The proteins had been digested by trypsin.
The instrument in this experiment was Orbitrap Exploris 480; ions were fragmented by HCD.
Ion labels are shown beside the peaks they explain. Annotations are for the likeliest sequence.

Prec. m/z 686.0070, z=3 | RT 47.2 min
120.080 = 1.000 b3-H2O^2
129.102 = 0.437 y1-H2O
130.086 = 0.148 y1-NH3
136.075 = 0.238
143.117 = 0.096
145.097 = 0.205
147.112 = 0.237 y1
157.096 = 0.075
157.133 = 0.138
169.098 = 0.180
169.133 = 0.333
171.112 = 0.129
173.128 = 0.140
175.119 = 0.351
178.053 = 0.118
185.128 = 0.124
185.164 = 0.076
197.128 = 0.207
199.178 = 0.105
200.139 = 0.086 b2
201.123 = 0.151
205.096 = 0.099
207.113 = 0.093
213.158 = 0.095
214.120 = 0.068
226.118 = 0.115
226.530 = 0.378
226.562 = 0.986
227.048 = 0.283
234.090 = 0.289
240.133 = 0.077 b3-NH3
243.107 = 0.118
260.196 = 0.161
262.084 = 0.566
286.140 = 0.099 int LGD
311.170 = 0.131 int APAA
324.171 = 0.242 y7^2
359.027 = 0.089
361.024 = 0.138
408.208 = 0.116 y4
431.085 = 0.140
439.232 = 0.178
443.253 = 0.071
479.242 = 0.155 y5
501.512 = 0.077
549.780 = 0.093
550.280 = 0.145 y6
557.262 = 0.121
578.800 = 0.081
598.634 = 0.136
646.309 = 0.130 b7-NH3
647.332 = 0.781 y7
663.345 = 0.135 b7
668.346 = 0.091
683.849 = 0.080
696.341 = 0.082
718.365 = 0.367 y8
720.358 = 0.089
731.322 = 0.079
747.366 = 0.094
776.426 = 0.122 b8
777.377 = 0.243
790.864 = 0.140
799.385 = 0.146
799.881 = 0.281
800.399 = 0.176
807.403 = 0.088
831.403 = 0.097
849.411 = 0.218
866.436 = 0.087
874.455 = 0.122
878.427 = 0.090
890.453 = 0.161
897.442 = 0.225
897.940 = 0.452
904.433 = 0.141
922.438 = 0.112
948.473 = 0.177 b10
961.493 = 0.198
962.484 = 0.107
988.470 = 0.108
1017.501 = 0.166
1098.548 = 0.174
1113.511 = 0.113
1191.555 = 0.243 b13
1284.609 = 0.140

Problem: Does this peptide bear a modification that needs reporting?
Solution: No.

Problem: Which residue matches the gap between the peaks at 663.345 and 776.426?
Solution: Observed 113.081, residue mass 113.084, matched to leucine or isoleucine (L/I).

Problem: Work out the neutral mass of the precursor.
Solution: 2054.999 Da, calculated as (m/z − 1.00728) × 3.

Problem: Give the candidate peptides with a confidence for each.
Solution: KAGFSTALGDEGGFAPAASSSK
Est. probability: 99%

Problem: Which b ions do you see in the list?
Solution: b2, b7, b8, b10 and b13.

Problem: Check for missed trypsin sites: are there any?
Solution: 1 left uncut: after K1.

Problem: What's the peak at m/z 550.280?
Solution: m/z 550.280: y6, the last 6 residues (AASSSK), charge 1+.

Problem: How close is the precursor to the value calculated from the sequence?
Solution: The theoretical value, m/z 686.0042, yields a relative error of +4.0 ppm.